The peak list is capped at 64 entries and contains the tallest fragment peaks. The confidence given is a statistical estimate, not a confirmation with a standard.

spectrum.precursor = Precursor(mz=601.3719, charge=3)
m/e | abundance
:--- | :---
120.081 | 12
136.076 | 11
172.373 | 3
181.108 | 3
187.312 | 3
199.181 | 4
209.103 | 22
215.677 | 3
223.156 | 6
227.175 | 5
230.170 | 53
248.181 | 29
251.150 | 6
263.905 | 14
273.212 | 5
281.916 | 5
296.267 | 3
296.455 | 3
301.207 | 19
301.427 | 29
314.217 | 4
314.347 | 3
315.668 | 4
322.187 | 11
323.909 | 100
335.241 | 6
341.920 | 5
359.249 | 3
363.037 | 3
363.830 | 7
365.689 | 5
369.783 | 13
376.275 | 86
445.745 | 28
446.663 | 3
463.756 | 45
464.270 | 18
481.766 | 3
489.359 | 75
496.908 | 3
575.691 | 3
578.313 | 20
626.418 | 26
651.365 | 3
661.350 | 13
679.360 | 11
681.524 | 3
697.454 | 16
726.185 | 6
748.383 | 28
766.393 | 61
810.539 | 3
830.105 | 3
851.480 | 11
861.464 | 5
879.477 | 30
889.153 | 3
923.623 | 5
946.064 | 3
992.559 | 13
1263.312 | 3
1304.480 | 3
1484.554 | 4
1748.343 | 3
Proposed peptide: (tmt)-AYNTSILLAHLK(tmt) (99%)
Modified residues: a TMT 6/10/11-plex tag on the N-terminus and a TMT 6/10/11-plex tag on K12; Elemental formula: C78[13C]8H142N18[15N]2O21; Monoisotopic mass: 1801.0867 Da; Cleavages seen: 11 of 11; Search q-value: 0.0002; From protein: Delphilin (Grid2ip, Q0QWG9); Protein positions: 892-903; Taxon: Mus musculus; Neutral mass: 1801.094 Da
Explained peaks: imm. Y 136.076, int. AH-CO 181.108, int. IL-CO 199.181, int. AH 209.103, int. HL-CO 223.156, int. IL 227.175, whole tag 230.170, int. HL 251.150, a1+ 273.212, b1+ 301.207, int. LAH 322.187, y1-NH3+ 359.249, y1+ 376.275, b2+ 464.270, y2+ 489.359, b3+ 578.313, y3+ 626.418, a4+ 651.365, b4-H2O+ 661.350, b4+ 679.360, y4+ 697.454, b5-H2O+ 748.383, b5+ 766.393, y5+ 810.539, a6+ 851.480, b6-H2O+ 861.464, b6+ 879.477, y6+ 923.623, b7+ 992.559

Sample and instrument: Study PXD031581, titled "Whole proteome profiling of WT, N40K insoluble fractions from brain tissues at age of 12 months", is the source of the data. Sample organism: Mus musculus. Sample details: run type: fraction series; material: hippocampus; time: 12 months of age; extract: RIPA-insoluble fraction (8 M urea, 2% SDS); tmt mix: wild type and N40K transgenic; fraction: 36. The proteins were cleaved with trypsin. The instrument was Q Exactive HF, and the fragmentation method was HCD.